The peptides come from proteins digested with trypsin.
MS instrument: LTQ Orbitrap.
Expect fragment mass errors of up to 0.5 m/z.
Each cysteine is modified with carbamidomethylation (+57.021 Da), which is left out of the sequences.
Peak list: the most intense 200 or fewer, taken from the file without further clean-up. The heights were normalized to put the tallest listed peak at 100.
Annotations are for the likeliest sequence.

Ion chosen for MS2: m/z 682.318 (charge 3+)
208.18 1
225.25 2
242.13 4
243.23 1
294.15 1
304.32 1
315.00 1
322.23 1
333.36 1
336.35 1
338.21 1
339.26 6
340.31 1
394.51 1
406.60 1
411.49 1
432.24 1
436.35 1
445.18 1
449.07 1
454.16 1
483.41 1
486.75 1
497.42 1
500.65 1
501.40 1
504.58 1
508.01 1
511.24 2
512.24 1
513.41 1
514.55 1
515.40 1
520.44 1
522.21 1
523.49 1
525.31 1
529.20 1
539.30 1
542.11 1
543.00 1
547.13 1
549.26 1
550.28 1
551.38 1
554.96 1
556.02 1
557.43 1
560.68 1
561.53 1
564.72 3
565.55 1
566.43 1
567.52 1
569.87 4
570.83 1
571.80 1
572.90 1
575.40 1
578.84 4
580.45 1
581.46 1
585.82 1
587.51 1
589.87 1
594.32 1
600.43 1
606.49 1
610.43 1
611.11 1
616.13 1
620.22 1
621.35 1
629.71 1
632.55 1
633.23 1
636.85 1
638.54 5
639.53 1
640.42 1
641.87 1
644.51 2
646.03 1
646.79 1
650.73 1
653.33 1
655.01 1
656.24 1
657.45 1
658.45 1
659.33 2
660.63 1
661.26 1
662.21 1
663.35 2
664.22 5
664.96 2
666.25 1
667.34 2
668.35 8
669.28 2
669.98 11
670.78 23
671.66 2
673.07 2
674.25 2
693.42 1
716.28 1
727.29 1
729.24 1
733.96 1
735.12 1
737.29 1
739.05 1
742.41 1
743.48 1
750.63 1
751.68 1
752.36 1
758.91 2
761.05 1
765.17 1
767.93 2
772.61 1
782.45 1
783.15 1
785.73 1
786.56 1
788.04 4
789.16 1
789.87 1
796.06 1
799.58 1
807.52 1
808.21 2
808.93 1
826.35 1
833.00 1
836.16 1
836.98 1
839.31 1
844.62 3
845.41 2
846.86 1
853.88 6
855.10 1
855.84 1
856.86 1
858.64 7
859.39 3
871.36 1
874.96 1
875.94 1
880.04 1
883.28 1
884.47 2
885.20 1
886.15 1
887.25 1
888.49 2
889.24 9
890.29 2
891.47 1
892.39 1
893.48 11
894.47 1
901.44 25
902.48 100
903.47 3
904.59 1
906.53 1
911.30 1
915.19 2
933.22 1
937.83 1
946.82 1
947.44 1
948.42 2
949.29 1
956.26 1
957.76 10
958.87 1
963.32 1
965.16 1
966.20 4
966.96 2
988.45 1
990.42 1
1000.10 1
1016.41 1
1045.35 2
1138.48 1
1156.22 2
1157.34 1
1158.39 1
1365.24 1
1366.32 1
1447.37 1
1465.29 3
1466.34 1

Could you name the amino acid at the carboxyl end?
K (lysine).

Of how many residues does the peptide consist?
The peptide is 17 residues long.

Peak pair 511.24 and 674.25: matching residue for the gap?
A gap of 163.01 fits tyrosine (Y), residue mass 163.06.

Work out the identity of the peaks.
339.26: y_2 +WK[Label:13C(6)], 511.24: y_4 +GD, 674.25: y_5 +Y, 889.24: y_7 +TN, 858.64: y_14++, 902.48: y_15++ +S, 966.20: y_16++ +Q, 242.13: b_2 +IQ, 578.84: b_10++, 767.93: b_13++ +TNY, 853.88: b_15++ +GD, 893.48: y_15-H2O++, 663.35: b_6-NH3, 569.87: b_10-H2O++, 957.76: y_16-H2O++ or y_16-NH3++, 512.24: y_4 13C, 890.29: y_7 13C

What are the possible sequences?
IQSTLHCCGVTNYGDWK[Label:13C(6)]
Estimated probability: 99%

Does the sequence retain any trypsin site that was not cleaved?
There are none.

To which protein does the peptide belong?
Tetraspanin-6 (Tspan6, O70401), residues 147 to 163.

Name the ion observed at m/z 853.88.
m/z 853.88: b_15++, the first 15 residues (IQSTLHCCGVTNYGD), charge 2+.